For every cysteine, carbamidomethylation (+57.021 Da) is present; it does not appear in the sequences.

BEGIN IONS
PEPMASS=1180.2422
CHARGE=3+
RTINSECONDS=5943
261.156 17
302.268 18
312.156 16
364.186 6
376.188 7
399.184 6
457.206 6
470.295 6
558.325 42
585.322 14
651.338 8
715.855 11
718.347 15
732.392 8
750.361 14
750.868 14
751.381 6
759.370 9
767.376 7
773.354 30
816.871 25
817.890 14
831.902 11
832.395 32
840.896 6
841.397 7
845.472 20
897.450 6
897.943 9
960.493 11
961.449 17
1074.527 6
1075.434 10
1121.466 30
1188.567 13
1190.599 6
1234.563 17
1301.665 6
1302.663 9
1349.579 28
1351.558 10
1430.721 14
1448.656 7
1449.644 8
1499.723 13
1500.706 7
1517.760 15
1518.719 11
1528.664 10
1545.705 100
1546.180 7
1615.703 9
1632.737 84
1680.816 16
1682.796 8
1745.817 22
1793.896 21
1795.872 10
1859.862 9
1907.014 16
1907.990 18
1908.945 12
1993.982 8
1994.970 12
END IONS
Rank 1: KEVLDFIDGGNLESYLISPVDLCENCPSLNK (99%)
Modifications: only the fixed ones; Chemical formula: C154H244N38O53S2; Bond coverage: 23 of 30; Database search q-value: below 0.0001; Species: Ectocarpus siliculosus; Measured neutral mass: 3537.705 Da; Residues whose order the peaks leave open: K1-L4, P27-L29, N30-K31
Labelled peaks: 261.156 [y2] | 558.325 [y5] | 718.347 [y6] | 832.395 [y7] | 961.449 [y8] | 1121.466 [y9] | 1234.563 [y10] | 1349.579 [y11] | 1448.656 [y12] | 1545.705 [y13] | 773.354 [y13 2+] | 1632.737 [y14] | 816.871 [y14 2+] | 1745.817 [y15] | 470.295 [b4] | 585.322 [b5] | 732.392 [b6] | 845.472 [b7] | 960.493 [b8] | 1074.527 [b10] | 1188.567 [b11] | 1301.665 [b12] | 651.338 [b12 2+] | 1430.721 [b13] | 715.855 [b13 2+] | 1517.760 [b14] | 759.370 [b14 2+] | 1680.816 [b15] | 840.896 [b15 2+] | 1793.896 [b16] | 897.450 [b16 2+] | 1907.014 [b17] | 1993.982 [b18] | 1528.664 [y13-NH3] | 1615.703 [y14-NH3] | 1499.723 [b14-H2O] | 1500.706 [b14-NH3] | 750.361 [b14-H2O 2+] | 750.868 [b14-NH3 2+] | 831.902 [b15-H2O 2+] | 312.156 [internal PVD] | 364.186 [internal SYL] | 376.188 [internal LDF] | 399.184 [internal SPVD] | 841.397 [b15 2+ isotope] | 1302.663 [b12 isotope] | 1994.970 [b18 isotope]

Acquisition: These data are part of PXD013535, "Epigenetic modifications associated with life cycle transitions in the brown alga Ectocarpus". The analysed material came from Ectocarpus siliculosus. Proteolysis: trypsin. Instrument: Q Exactive HF-X, HCD.